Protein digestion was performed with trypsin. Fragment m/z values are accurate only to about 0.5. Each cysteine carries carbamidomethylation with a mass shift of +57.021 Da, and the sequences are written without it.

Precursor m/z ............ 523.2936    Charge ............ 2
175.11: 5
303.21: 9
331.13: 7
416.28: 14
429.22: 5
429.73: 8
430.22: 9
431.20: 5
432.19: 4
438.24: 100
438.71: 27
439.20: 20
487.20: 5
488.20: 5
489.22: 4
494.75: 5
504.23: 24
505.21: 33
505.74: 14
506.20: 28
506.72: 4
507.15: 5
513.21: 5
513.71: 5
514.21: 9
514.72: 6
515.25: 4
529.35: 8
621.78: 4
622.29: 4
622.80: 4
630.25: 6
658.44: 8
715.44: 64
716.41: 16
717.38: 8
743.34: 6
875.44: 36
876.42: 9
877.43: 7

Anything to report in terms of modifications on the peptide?
No, none to report.

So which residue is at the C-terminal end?
Arginine, R.

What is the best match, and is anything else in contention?
* GLCGEIIKR	near certain

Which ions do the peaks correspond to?
175.11 is y(1), 303.21 is y(2), 331.13 is b(3), 416.28 is y(3), 429.22 is y(7)-H2O++, 438.24 is y(7)++, 494.75 is y(8)++, 514.21 is precursor-H2O++, 529.35 is y(4), 630.25 is b(6), 658.44 is y(5), 715.44 is y(6), 716.41 is y(6) iso1, 743.34 is b(7), 875.44 is y(7), 876.42 is y(7) iso1